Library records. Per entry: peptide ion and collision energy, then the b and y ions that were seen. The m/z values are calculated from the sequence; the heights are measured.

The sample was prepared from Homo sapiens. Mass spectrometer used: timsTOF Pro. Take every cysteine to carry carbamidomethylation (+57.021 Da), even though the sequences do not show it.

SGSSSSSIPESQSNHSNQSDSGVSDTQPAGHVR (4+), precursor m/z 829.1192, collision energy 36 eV
232.093 [0.337](b3+) 274.187 [0.291](y2+) 318.682 [0.395](y6++) 319.125 [0.349](b4+) 406.157 [0.215](b5+) 411.246 [0.088](y3+) 433.236 [0.180](y8++) 468.268 [0.169](y4+) 490.749 [0.310](y9++) 493.189 [0.042](b6+)
539.305 [0.184](y5+) 580.221 [0.253](b7+) 583.799 [0.199](y11++) 612.310 [0.218](y12++) 636.358 [1.000](y6+) 693.305 [0.126](b8+) 756.856 [0.379](y15++) 764.416 [0.192](y7+) 780.332 [0.184](b16++) 865.464 [0.092](y8+)
944.899 [0.096](b19++) 980.491 [0.042](y9+) 989.952 [0.100](y19++) 1002.412 [0.146](b20++) 1006.432 [0.230](b11+) 1067.523 [0.276](y10+) 1074.439 [0.153](b22++) 1090.489 [0.241](y21++) 1123.973 [0.199](b23++) 1154.518 [0.146](y22++)
1198.035 [0.165](y23++) 1223.613 [0.172](y12+) 1275.527 [0.142](b26++) 1311.082 [0.234](y25++)

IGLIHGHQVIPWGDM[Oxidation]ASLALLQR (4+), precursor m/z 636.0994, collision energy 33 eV
284.197 [0.189](b3+) 303.178 [0.455](y2+) 397.281 [0.275](b4+) 416.262 [0.437](y3+) 428.743 [0.748](b8++) 478.277 [0.793](b9++) 509.789 [0.333](y9++) 529.346 [0.514](y4+) 534.340 [0.122](b5+) 534.819 [0.428](b10++)
583.346 [0.284](b11++) 591.361 [0.180](b6+) 595.814 [0.234](y11++) 600.383 [1.000](y5+) 676.385 [0.275](b12++) 688.853 [0.257](y12++) 704.896 [0.347](b13++) 713.467 [0.410](y6+) 728.420 [0.392](b7+) 737.380 [0.095](y13++)
762.410 [0.320](b14++) 793.922 [0.293](y14++) 800.499 [0.432](y7+) 835.927 [0.266](b15++) 843.456 [0.365](y15++) 856.479 [0.455](b8+) 871.446 [0.239](b16++) 871.536 [0.347](y8+) 955.547 [0.252](b9+) 1068.631 [0.378](b10+)
1190.620 [0.162](y11+) 1351.763 [0.122](b12+)

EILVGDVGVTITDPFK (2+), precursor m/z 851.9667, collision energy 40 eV
243.134 [0.309](b2+) 294.181 [0.132](y2+) 356.218 [1.000](b3+) 391.234 [0.659](y3+) 455.286 [0.682](b4+) 506.261 [0.182](y4+) 512.308 [0.223](b5+) 607.309 [0.400](y5+) 627.335 [0.318](b6+) 720.393 [0.359](y6+)
726.403 [0.118](b7+) 783.425 [0.155](b8+) 821.440 [0.536](y7+) 882.493 [0.150](b9+) 920.509 [0.295](y8+) 977.530 [0.664](y9+) 1076.599 [0.409](y10+) 1191.626 [0.518](y11+) 1197.672 [0.209](b12+) 1248.647 [0.386](y12+)
1347.715 [0.127](y13+) 1460.800 [0.045](y14+)

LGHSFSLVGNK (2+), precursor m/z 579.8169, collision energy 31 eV
261.156 [0.170](y2+) 308.172 [0.484](b3+) 318.177 [0.712](y3+) 395.204 [0.464](b4+) 417.246 [0.693](y4+) 530.330 [0.458](y5+) 542.272 [0.281](b5+) 617.362 [0.274](y6+) 629.304 [0.784](b6+) 742.388 [0.346](b7+)
764.430 [0.614](y7+) 841.457 [0.150](b8+) 851.462 [1.000](y8+) 898.478 [0.065](b9+) 988.521 [0.405](y9+) 1012.521 [0.340](b10+) 1045.542 [0.235](y10+)

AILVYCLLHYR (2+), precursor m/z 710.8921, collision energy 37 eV
298.213 [0.646](b3+) 338.182 [0.502](y2+) 397.281 [0.409](b4+) 475.241 [0.414](y3+) 560.344 [0.113](b5+) 588.325 [0.625](y4+) 701.409 [0.369](y5+) 861.440 [1.000](y6+) 1024.503 [0.773](y7+) 1123.572 [0.345](y8+)
1236.656 [0.182](y9+) 1246.665 [0.172](b10+)

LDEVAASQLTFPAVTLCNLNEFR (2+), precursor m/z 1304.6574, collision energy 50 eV
322.187 [1.000](y2+) 451.230 [0.857](y3+) 457.229 [0.857](b4+) 528.266 [0.635](b5+) 565.273 [0.159](y4+) 599.304 [0.508](b6+) 686.336 [0.937](b7+) 792.400 [0.397](y6+) 814.394 [0.444](b8+) 927.478 [0.222](b9+)
1028.526 [0.587](b10+) 1166.562 [0.619](y9+) 1272.647 [0.365](b12+) 1433.721 [0.349](y12+)